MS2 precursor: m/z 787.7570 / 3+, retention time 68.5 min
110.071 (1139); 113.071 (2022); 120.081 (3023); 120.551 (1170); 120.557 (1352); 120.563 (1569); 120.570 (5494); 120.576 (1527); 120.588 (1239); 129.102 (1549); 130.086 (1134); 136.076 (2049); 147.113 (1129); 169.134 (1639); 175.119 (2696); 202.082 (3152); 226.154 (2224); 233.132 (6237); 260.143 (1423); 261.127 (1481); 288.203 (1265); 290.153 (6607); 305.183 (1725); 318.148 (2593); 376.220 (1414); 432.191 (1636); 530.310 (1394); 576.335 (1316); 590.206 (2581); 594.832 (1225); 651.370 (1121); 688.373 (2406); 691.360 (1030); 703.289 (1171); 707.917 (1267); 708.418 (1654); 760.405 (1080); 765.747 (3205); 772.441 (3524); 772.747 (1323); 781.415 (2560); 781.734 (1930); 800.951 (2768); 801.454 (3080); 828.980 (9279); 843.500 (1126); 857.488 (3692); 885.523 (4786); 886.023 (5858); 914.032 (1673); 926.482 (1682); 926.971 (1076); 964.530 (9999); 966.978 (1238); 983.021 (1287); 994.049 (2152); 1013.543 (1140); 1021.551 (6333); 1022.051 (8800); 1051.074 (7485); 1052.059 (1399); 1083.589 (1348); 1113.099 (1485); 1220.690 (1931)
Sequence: M[+15.9949]INC[+57.0215]LLE[+57.0215]LLELRVDTVAGTK
Confidence: 50%
Next best: [+57.0215]-M[+15.9949]INC[+57.0215]LLELLELRVDTVAGTK (15%); none of these (35%)
These differ only in where the modification sits.
Observed mass: 2360.249 Da
Peak labels, assuming the first:
y1	147.113
y3	305.183
y4	376.220
y6	576.335
y7	691.360
y10++	530.310
y11++	594.832
y12++	651.370
y13++	707.917
y14++	800.951
y15++	857.488
y16++	914.032
y17++	994.049
y18++	1051.074
b2	261.127
y1-H2O	129.102
y1-NH3	130.086
a2	233.132
y13++ 13C	708.418
y14++ 13C	801.454

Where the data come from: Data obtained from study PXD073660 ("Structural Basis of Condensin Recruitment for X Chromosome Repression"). The sample derives from Caenorhabditis elegans. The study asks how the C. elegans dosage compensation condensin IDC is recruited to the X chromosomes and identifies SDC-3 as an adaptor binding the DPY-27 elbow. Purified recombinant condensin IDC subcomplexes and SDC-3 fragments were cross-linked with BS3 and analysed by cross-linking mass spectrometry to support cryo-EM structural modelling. Recorded for this sample: treatment: BS3 cross-linking; dose: 0.5 mM BS3; extract: in-gel trypsin digest of cross-linked bands. The protease used was trypsin. For these measurements the instrument was Orbitrap Ascend.